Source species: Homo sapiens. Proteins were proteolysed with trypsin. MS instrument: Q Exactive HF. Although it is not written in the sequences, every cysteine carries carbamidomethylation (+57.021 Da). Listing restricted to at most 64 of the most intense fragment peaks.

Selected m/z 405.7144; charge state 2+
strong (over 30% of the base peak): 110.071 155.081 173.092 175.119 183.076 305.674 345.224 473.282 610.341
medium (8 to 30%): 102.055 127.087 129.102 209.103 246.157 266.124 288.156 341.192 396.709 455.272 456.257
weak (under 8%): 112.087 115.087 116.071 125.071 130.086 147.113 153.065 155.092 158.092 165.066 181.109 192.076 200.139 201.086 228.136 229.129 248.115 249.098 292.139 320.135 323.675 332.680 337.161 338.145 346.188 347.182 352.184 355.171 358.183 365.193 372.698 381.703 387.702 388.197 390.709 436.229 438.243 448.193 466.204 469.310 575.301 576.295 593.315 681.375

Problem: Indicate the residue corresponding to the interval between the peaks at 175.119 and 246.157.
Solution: Peak-to-peak difference 71.038; matches alanine (A), residue mass 71.037.

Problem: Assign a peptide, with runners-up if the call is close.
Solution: (ac)-SAHQVAR
Reliability: 90%

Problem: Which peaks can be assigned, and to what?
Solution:
m/z 102.06: a1+
m/z 110.07: imm. H
m/z 112.09: imm. R-NH3
m/z 158.09: y1-NH3+
m/z 173.09: a2+
m/z 175.12: y1+
m/z 181.11: int AH-CO
m/z 183.08: b2-H2O+
m/z 200.14: int QV-CO
m/z 201.09: b2+
m/z 209.10: int AH
m/z 228.14: int QV
m/z 229.13: y2-NH3+
m/z 246.16: y2+
m/z 266.12: int HQ
m/z 305.67: y5++
m/z 320.14: b3-H2O+
m/z 332.68: y6-NH3++
m/z 337.16: int AHQ
m/z 338.15: b3+
m/z 341.19: y6++
m/z 345.22: y3+
m/z 365.19: int HQV
m/z 396.71: precursor-H2O++
m/z 436.23: int AHQV
m/z 448.19: b4-H2O+
m/z 455.27: y4-H2O+
m/z 456.26: y4-NH3+
m/z 466.20: b4+
m/z 473.28: y4+
m/z 593.32: y5-NH3+
m/z 610.34: y5+
m/z 681.38: y6+

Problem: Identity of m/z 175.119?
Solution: m/z 175.119 = y1+; the last residue (R), charge 1+.

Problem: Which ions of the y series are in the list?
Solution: y1, y2, y3, y4, y5 and y6.

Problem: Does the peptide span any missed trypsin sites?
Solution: There are none.